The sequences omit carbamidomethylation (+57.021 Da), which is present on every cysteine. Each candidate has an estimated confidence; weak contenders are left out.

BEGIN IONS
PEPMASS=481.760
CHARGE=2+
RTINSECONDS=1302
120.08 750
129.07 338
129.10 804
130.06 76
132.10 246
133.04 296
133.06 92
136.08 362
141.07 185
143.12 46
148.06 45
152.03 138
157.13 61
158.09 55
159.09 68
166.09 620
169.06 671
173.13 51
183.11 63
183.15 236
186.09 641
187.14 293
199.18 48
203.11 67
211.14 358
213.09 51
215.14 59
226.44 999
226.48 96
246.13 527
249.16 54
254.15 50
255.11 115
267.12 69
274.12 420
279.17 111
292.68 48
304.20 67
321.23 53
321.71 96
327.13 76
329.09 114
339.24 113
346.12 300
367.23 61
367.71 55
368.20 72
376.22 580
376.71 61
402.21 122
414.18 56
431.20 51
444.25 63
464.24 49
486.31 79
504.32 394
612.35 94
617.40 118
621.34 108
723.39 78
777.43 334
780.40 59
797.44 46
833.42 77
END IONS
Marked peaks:
F immonium	120.08
C(cam) immonium	133.04
a(2)	158.09
y(1)	166.09
b(2)-17	169.06
b(2)	186.09
y(2)	279.17
b(3)-17	329.09
internal IKP	339.24
b(3)	346.12
y(3)	376.22
internal CIK	402.21
y(4)	504.32
y(5)	617.40
y(6)	777.43
b(7)	797.44
Interpretation: GQCIKPLF
Match probability: 0.99
Theoretical neutral mass: 961.5055 Da | Bond coverage: 6 of 7 | Protein's organism: Homo sapiens | Neutral mass: 961.505 Da | Peptide ends: one end was not made by the enzyme | Stretches of unproven order: G1-Q2

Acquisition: Organism: Homo sapiens. Sample details: material: decellularized placental extracellular matrix. The proteins underwent trypsin digestion. MS used: Orbitrap Exploris 480.